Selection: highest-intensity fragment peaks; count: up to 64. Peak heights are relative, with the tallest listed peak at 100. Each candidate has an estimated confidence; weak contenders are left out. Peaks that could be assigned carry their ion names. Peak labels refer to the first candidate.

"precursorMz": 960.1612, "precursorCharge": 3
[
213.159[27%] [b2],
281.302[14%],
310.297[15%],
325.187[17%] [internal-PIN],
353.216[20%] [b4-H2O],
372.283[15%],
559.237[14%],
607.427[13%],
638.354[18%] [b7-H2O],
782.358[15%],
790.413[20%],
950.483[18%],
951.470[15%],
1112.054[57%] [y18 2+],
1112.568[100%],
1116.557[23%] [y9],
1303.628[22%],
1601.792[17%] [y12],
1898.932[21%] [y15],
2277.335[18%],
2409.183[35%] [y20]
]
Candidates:
#1 VLGTVGEPINPEAWLWYYHVVGHNK | highly likely, 90%
Molecular formula: C137H196N34O35; Theoretical neutral mass: 2877.4602 Da; Precursor mass error: +0.5 ppm; Bonds covered: 6 of 24; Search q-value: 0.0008; Protein: acetate--CoA ligase (NEMVEDRAFT_v1g184779, A7S2B4); Protein positions: 420-444; Measured neutral mass: 2877.462 Da

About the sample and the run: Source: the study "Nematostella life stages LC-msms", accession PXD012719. Organism(s): Nematostella vectensis. Protease: trypsin. Acquisition was done on Q Exactive. Processing: isotope clusters collapsed and converted to charge 1; other peaks left as measured.